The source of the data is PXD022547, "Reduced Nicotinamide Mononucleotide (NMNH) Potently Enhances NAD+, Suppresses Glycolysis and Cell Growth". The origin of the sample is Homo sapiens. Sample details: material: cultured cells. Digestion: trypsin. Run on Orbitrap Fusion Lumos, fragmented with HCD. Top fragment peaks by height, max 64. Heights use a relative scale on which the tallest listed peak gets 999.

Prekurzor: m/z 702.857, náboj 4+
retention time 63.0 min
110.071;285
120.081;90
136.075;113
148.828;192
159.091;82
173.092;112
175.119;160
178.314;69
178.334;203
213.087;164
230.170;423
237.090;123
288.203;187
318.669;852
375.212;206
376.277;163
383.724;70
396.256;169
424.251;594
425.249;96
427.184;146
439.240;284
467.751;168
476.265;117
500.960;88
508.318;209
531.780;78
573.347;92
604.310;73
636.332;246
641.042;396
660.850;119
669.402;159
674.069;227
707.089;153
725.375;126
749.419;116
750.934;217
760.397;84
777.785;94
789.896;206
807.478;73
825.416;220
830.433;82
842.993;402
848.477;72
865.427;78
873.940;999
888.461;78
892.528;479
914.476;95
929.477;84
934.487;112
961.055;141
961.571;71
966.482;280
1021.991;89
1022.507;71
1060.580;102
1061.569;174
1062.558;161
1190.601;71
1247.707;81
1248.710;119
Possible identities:
1. (+229.16)-GHPDLQGQPAEEIFESVGDRELR - very strong, 99%
Formula: C118[13C]4H191N34[15N]O41
Explained intensity: 58%
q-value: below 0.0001
Neutral mass: 2807.399 Da
Interpreted peaks: {"110.071": "imm H", "120.081": "imm F", "175.119": "y1", "213.087": "int(PD)", "230.170": "intact tag", "288.203": "y2", "318.669": "b4²⁺", "375.212": "b5²⁺", "396.256": "a2", "424.251": "b2", "427.184": "int(PAEE)", "439.240": "b6²⁺", "467.751": "b7²⁺", "531.780": "b8²⁺", "573.347": "y4", "604.310": "y10²⁺", "636.332": "b4", "660.850": "y11²⁺", "725.375": "y12²⁺", "749.419": "b5", "789.896": "y13²⁺", "825.416": "y14²⁺", "865.427": "y15-NH3²⁺", "873.940": "y15²⁺", "914.476": "y8-NH3", "934.487": "b7", "966.482": "y17²⁺", "1021.991": "y18-NH3²⁺", "1062.558": "b8", "1190.601": "y10-NH3"}